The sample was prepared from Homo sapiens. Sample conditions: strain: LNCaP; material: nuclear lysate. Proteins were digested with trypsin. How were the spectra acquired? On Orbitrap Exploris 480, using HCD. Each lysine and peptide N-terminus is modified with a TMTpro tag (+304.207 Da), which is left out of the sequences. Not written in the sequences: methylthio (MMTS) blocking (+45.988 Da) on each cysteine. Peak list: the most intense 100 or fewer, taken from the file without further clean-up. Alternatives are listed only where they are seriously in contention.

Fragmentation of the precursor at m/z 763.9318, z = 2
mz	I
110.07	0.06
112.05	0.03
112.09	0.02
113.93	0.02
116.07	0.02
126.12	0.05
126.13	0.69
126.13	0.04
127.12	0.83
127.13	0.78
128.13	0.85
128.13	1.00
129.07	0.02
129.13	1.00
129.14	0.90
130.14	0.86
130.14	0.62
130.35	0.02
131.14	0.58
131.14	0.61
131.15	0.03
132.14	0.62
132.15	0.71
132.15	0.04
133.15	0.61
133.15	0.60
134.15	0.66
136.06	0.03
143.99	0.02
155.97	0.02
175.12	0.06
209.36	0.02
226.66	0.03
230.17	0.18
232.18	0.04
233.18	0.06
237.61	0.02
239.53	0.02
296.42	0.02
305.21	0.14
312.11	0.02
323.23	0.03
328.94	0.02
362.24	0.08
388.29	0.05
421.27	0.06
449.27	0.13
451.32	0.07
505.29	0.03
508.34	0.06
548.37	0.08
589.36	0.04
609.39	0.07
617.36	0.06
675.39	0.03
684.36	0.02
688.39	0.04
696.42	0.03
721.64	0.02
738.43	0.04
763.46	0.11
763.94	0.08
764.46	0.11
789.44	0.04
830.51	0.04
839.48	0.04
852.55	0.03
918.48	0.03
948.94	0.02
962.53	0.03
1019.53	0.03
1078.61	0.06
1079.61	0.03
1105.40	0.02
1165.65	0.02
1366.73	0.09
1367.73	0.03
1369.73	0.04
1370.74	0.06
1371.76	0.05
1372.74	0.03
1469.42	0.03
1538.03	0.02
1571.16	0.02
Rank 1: GSPAATETGK
ID confidence: 99%
Modified residues: only the fixed ones
Calculated monoisotopic mass: 1525.8597 Da
Explained intensity: 88%
Backbone bonds with an ion: 8 of 9
Measured neutral mass: 1525.849 Da
Order not fixed by the main ion series: P3-A4
Matched peaks: tag reporter at 126.12; tag reporter at 126.13; tag reporter at 126.13; tag reporter at 127.12; tag reporter at 127.13; tag reporter at 128.13; tag reporter at 128.13; tag reporter at 129.13; tag reporter at 129.14; tag reporter at 130.14; tag reporter at 130.14; tag reporter at 131.14; tag reporter at 131.14; tag reporter at 131.15; tag reporter at 132.14; tag reporter at 132.15; tag reporter at 132.15; tag reporter at 133.15; tag reporter at 133.15; tag reporter at 134.15; whole tag at 305.21; b1 at 362.24; a2 at 421.27; b2 at 449.27; y1 at 451.32; y2 at 508.34; a4 at 589.36; y3 at 609.39; b4 at 617.36; b5 at 688.39; y4 at 738.43; prec²⁺ at 763.94; b6 at 789.44; y5 at 839.48; b7 at 918.48; b8 at 1019.53; y8 at 1078.61; y8 isotope at 1079.61; y9 at 1165.65